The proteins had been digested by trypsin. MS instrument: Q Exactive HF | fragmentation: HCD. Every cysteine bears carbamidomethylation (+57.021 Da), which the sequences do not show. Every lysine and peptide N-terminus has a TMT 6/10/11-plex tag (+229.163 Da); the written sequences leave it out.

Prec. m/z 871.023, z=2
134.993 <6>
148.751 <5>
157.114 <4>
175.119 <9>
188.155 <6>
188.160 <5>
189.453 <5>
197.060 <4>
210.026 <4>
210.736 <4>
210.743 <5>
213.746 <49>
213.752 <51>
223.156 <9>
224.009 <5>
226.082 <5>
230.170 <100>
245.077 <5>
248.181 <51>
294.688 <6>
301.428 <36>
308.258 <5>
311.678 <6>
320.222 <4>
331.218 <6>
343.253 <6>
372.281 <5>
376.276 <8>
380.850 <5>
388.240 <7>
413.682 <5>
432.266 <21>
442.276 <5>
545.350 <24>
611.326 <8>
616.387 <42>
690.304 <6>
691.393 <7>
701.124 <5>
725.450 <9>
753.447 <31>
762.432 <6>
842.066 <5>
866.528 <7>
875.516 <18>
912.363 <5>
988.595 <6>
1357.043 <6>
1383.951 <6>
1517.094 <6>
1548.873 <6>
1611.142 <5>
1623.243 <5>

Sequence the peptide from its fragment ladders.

Neutral precursor mass: 1740.031 Da, from m/z 871.023 at charge 2+.

y series, read from the C-terminus, beginning at water plus a proton (19.018):
y1 376.276: +357.258 = K(+229.16)
y? 691.393: +315.117 = a gap that may be E + W (this step gives no order)
y? 762.432: +71.039 = A
y? 875.516: +113.084 = L/I
y? 988.595: +113.079 = L/I
Spacing between the final y ion and MH+: 752.44 = an unread stretch

b ions: N-terminus first, starting mass one proton (1.007):
b1 331.218: +330.211 = T with the terminal +229.16
b2 432.266: +101.048 = T
b3 545.350: +113.084 = L/I
b4 616.387: +71.037 = A
b5 753.447: +137.060 = H
b6 866.528: +113.081 = L/I

Putting the steps together: TTLAHLLA<gap 315.117>K. This is not a full sequence. L stands for leucine or isoleucine, which have the same mass.

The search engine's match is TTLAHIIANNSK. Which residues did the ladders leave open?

NNS weighs 315.118, for the gap of 315.117.
The whole peptide comes to 1740.030 Da, against 1740.031 measured.

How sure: firm, 99%
Peak labels:
230.170: cleaved tag
616.387: b4
753.447: b5
545.350: b3
432.266: b2
875.516: y6
725.450: a5
376.276: y1
691.393: y4
866.528: b6
988.595: y7
331.218: b1
762.432: y5